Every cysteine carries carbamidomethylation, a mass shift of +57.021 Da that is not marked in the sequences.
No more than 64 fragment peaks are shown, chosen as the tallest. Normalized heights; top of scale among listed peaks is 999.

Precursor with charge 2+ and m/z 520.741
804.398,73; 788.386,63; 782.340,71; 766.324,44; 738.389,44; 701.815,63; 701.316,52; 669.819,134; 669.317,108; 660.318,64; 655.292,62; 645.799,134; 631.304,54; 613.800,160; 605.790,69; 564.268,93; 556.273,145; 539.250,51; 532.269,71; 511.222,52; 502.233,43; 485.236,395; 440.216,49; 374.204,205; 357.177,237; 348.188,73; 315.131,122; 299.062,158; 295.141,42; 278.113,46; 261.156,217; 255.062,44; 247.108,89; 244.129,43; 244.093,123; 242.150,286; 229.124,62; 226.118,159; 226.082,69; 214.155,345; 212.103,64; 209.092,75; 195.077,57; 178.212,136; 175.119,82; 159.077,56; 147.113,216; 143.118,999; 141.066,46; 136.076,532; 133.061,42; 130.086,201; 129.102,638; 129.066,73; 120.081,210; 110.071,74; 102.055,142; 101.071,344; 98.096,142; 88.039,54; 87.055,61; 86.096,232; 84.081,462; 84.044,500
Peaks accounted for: nothing assigned
Sequences that fit: not identified
Precursor neutral mass: 1039.467 Da

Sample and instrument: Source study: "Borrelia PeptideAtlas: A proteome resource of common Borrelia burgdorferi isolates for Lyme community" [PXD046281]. Species sampled: Borreliella burgdorferi. Sample details: run type: fraction series; strain: B31-5A4; extract: total proteome, high pH reversed-phase fractionation; fraction: fraction 3.